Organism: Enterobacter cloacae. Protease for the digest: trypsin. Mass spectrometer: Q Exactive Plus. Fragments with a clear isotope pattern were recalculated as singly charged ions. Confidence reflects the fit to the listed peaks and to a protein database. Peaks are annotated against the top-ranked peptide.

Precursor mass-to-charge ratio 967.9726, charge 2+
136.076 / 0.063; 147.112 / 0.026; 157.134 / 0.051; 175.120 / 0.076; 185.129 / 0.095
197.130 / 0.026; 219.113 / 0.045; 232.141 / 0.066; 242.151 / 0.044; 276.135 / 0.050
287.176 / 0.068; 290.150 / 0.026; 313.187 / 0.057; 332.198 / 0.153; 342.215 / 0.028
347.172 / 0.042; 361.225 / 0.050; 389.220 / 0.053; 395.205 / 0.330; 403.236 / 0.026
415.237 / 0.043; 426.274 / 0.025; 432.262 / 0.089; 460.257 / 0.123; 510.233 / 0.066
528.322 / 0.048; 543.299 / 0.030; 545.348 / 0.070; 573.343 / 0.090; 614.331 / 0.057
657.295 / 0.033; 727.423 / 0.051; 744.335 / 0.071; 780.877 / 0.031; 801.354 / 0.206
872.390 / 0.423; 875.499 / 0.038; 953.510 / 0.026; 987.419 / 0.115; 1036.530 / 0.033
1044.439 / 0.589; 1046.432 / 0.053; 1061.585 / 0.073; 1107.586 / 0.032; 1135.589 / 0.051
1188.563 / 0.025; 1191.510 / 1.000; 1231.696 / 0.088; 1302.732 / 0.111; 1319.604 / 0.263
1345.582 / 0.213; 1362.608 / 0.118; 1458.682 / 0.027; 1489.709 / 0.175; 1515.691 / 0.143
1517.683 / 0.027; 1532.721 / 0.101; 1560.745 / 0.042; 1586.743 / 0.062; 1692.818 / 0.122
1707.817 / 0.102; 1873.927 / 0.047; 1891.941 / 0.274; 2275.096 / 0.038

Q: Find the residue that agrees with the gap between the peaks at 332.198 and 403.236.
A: The separation is 71.038, consistent with alanine (A) at residue mass 71.037.

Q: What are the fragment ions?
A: 175.120 = y1; 232.141 = y2; 395.205 = y3; 510.233 = y4; 657.295 = y5; 744.335 = y6; 801.354 = y7; 872.390 = y8; 987.419 = y9; 1044.439 = y10; 1191.510 = y11; 1362.608 = y12; 1532.721 = y14; 185.129 = b2; 332.198 = b3; 403.236 = b4; 460.257 = b5; 573.343 = b6; 1345.582 = y12-NH3; 1458.682 = y13-NH3; 1515.691 = y14-NH3; 1586.743 = y15-NH3; 727.423 = b7-NH3; 157.134 = a2; 432.262 = a5; 545.348 = a6; 219.113 = internal AF; 242.151 = internal AGL; 276.135 = internal FAG; 290.150 = internal AFA; 342.215 = internal GLK[+43.0058]; 347.172 = internal AFAG; 389.220 = internal FAGL; 136.076 = imm(Y)

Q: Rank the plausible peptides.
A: LAFAGLK[+43.0058]FGDAGSFDYGR 0.90